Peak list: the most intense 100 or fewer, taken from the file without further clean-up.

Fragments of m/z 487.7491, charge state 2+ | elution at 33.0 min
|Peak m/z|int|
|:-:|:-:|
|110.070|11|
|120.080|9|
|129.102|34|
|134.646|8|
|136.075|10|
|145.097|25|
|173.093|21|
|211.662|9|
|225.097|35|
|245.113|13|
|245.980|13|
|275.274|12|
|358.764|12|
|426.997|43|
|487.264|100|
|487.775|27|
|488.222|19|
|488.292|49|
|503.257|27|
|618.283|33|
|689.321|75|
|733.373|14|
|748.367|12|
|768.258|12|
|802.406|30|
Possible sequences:
1. TAIADAEQR [very strong]
Modifications: none
Calculated mass: 973.4829 Da
Bond coverage: 4 of 8
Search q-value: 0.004
Specificity: one end was not made by the enzyme
Order not shown by the fragments: T1-A2, A6-R9
Fragment ions:
| m/z | ion |
|---|---|
| 503.257 | y4 |
| 618.283 | y5 |
| 689.321 | y6 |
| 802.406 | y7 |
| 173.093 | b2 |
| 145.097 | a2 |

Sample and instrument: Biological source: Arabidopsis thaliana. The digesting enzyme was trypsin. Measured on LTQ Orbitrap.